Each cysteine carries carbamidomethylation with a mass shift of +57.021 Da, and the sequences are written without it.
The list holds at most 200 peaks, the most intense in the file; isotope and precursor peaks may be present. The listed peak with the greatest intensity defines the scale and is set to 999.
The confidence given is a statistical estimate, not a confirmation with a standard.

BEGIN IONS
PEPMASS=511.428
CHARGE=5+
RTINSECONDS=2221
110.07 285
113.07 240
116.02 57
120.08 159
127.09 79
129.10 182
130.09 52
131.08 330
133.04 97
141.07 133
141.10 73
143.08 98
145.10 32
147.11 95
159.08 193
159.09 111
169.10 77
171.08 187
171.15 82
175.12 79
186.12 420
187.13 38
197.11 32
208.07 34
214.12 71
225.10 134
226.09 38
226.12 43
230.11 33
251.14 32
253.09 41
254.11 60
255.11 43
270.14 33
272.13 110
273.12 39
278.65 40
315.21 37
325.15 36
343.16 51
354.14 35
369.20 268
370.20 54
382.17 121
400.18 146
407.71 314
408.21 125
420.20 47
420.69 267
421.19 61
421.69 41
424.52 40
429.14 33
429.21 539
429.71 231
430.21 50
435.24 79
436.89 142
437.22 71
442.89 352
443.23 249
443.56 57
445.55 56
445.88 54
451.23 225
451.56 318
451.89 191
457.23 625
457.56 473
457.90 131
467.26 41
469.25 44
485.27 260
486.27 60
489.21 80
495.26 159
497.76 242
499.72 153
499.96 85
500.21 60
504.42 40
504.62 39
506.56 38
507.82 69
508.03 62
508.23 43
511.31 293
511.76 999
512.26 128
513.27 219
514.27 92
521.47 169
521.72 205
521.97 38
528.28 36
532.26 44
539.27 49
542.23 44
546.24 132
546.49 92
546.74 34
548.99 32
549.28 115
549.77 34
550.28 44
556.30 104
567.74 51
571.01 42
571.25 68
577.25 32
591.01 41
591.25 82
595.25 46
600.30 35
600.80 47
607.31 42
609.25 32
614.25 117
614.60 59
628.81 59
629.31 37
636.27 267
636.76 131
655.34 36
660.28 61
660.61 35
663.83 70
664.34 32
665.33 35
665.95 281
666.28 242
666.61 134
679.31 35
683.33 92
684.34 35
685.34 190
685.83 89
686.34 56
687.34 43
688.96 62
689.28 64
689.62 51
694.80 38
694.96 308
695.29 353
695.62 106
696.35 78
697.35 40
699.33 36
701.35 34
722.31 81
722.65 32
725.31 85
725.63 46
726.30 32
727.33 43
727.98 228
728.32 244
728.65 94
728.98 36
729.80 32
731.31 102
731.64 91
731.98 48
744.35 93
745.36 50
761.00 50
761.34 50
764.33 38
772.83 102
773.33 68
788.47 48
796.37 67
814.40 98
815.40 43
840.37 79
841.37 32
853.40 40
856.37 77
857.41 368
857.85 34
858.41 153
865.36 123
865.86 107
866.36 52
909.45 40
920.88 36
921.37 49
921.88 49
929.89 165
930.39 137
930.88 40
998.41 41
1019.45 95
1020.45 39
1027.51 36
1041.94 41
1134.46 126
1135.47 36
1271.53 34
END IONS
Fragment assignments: y1 147.11; y3 435.24; y4 549.28; y5 696.35; y7 1019.45; y8 1134.46; y8(2+) 567.74; y9 1271.53; y9(2+) 636.27; y9(3+) 424.52; y11(2+) 772.83; y13(2+) 865.36; y13(3+) 577.25; y14(2+) 929.89; y15(2+) 998.41; y15(3+) 665.95; y16(2+) 1041.94; y16(3+) 694.96; y17(3+) 727.98; y18(3+) 761.00; b2 159.08; b3 273.12; y1-18 129.10; y1-17 130.09; y4-17 532.26; y14-17(2+) 921.37; b2-18 141.07; b3-18 255.11; b15-18(2+) 840.37; a2 131.08; precursor-18(5+) 507.82; precursor-17(5+) 508.03; int. SHE 354.14; immonium H 110.07; immonium F 120.08; immonium C(cam) 133.04; immonium W 159.09; precursor-17(5+) isotope 508.23; y4 isotope 550.28; y15(3+) isotope 666.28; y15(3+) 2nd isotope 666.61; y16(3+) isotope 695.29; y16(3+) 2nd isotope 695.62; y5 isotope 697.35; y17(3+) isotope 728.32; y17(3+) 2nd isotope 728.65; y11(2+) isotope 773.33; y13(2+) isotope 865.86; y13(2+) 2nd isotope 866.36; y14-17(2+) isotope 921.88; y14(2+) isotope 930.39; y14(2+) 2nd isotope 930.88; y7 isotope 1020.45; y8 isotope 1135.47
Top hit: GTNVVSHEGQSWHDYCFNCKK
How sure: 99%
Mods: only the fixed ones
Theoretical neutral mass: 2552.0961 Da
Matched intensity: 29%
Source protein: Four and a half LIM domains protein 1 (FHL1, A0A6J0V5X6)
Residues: 251-271
Organism: Pogona vitticeps
Precursor neutral mass: 2552.104 Da
Order not fixed by the main ion series: G1-T2, G9-Q10, S11-W12, Y15-C16, C19-K20

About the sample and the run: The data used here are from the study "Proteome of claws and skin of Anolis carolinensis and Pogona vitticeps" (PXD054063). Species in the dataset: Anolis carolinensis and Pogona vitticeps. Conditions of this sample: material: back skin. Proteins were cut into peptides with trypsin. Peptides were fragmented with HCD and the spectra were recorded on Orbitrap Exploris 480.